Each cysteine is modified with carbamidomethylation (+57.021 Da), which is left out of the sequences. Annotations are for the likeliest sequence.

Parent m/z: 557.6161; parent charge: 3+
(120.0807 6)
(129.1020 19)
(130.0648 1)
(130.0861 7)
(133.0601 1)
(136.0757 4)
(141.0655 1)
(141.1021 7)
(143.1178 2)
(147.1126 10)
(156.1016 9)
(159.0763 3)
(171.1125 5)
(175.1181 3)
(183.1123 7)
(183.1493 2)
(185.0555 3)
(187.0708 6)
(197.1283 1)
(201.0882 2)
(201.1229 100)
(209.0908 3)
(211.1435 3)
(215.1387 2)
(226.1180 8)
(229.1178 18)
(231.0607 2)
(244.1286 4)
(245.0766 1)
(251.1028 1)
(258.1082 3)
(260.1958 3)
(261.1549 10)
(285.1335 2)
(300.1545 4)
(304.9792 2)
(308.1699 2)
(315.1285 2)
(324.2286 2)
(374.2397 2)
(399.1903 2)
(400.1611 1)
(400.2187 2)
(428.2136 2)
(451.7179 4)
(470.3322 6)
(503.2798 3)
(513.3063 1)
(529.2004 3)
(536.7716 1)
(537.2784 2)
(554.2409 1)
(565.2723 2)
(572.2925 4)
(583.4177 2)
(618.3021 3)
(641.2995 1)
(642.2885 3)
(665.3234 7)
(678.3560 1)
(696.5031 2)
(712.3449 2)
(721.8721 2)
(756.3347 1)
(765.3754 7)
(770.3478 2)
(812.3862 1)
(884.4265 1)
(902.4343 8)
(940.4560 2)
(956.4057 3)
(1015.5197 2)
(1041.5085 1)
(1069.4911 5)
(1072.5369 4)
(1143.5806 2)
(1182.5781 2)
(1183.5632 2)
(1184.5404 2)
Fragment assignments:
147.1126: y1 +K
261.1549: y2 +N
374.2397: y3 +L
503.2798: y4 +E
618.3021: y5 +D
765.3754: y6 +F
902.4343: y7 +H
451.7179: y7++
1015.5197: y8 +L
1072.5369: y9 +G
536.7716: y9++
1143.5806: y10 +A
572.2925: y10++
665.3234: y12++ +GE
721.8721: y13++ +L
229.1178: b2 +DI
129.1020: y1-H2O
130.0861: y1-NH3
244.1286: y2-NH3
884.4265: y7-H2O
201.1229: a2
143.1178: int(LG-CO)
159.0763: int(GE-CO)
171.1125: int(LG)
187.0708: int(GE)
201.0882: int(EA)
245.0766: int(DE)
258.1082: int(GEA)
285.1335: int(HF)
300.1545: int(LGE)
308.1699: int(GLH)
315.1285: int(GEAG)
400.1611: int(HFD)
529.2004: int(HFDE)
120.0807: immonium F
Proposed sequence: DILGEAGLHFDELNK
Match confidence: near certain, 99%
Molecular formula: C74H115N19O25 | Calculated mass: 1669.8312 Da | Error: -2.8 ppm | Protein: Intraflagellar transport protein 20 homolog (Ift20, Q61025) | Residues: 4-18 | Organism: Mus musculus | Measured neutral mass: 1669.826 Da | Residues whose order the peaks leave open: D1-I2, G4-E5

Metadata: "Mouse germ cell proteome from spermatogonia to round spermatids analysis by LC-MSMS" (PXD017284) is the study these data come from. Sampled organism(s): Mus musculus. Sample conditions: material: male germ cells; time: round spermatids; fraction: fraction 1. Protease: trypsin. Instrument used: Q Exactive HF. Fragmentation used: HCD.